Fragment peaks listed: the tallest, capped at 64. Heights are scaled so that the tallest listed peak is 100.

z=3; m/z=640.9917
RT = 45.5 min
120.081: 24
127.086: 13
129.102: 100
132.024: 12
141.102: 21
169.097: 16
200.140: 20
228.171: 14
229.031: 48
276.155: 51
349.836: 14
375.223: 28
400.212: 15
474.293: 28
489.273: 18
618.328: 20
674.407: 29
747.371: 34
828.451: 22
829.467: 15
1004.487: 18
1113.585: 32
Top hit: KAAAFEEQENETVVVKE
Match confidence: 0.99
Mods: none | Elemental formula: C83H133N21O31 | Monoisotopic mass: 1919.9476 Da | Precursor error: +2.9 ppm | Share of listed intensity explained: 47% | Protein: Talin-1 (TLN1, Q9Y490) | Position in protein: 2476-2492 | Species: Homo sapiens | Observed mass: 1919.953 Da | Order not shown by the fragments: K1-A2, A3-E6, Q8-E9, N10-E11, T12-V13, K16-E17
Labelled peaks: y2 276.16 | y3 375.22 | y4 474.29 | y6 674.41 | b2 200.14 | b6 618.33 | b7 747.37 | b9 1004.49 | b3-H2O++ 127.09 | int(VK) 228.17 | immonium F 120.08

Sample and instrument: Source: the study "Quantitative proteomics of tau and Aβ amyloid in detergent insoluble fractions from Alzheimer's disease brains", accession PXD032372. Taxonomy: Homo sapiens. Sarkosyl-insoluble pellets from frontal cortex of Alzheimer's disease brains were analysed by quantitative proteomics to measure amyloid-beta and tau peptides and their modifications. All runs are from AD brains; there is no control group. Experimental condition: material: frontal cortex; clinical group: Alzheimer's disease. Protease: Lys-N. Instrument: Orbitrap Eclipse, HCD.